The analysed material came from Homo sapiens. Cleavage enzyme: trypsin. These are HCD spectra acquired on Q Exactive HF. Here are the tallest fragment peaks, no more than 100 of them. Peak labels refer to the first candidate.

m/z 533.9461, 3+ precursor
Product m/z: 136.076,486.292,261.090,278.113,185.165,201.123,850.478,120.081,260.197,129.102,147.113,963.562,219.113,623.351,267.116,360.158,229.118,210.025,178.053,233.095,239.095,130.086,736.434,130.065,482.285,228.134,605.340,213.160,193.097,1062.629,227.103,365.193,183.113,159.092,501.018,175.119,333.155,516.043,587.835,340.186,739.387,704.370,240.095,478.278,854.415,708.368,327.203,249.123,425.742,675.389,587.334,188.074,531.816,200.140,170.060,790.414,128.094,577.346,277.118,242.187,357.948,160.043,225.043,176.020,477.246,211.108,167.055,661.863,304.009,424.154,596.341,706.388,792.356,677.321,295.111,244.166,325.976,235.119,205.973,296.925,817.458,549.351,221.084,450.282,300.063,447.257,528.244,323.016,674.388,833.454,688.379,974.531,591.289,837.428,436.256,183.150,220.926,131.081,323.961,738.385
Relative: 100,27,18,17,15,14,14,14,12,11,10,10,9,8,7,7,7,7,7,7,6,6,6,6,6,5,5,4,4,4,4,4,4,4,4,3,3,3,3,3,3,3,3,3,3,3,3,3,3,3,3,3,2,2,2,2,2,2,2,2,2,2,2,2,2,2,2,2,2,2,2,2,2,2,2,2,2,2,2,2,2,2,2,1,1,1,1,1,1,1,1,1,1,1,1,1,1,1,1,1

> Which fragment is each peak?
y(1) +K 147.113
y(2) +I 260.197
y(4) +PE 486.292
y(5) +H 623.351
y(6) +L 736.434
y(7) +N 850.478
y(7)(2+) 425.742
y(8) +I 963.562
y(8)(2+) 482.285
y(9) +V 1062.629
y(9)(2+) 531.816
y(10)(2+) +E 596.341
y(11)(2+) +M 661.863
b(3) +GGY 278.113
y(1)-H2O 129.102
y(1)-NH3 130.086
y(2)-H2O 242.187
y(5)-H2O 605.340
y(7)-NH3 833.454
y(10)-H2O(2+) 587.334
int VI-CO 185.165
int IN-CO 200.140
int EV-CO 201.123
int EV-H2O 211.108
int VI 213.160
int PE 227.103
int IN 228.134
int EV 229.118
int ME-CO 233.095
int HP 235.119
int ME 261.090
int YM-CO 267.116
int YM 295.111
int VIN 327.203
int PEI 340.186
int MEV 360.158
int NLH 365.193
int YME 424.154
int LHPE 477.246
int INLH 478.278
imm(Y) 136.076
y(10)-H2O(2+) isotope 587.835

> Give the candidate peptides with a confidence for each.
#1 GGYMEVINLHPEIK - near certain

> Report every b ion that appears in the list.
b3.

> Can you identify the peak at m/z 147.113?
Ion y(1) is the peak at m/z 147.113: the last residue (K), charge 1+.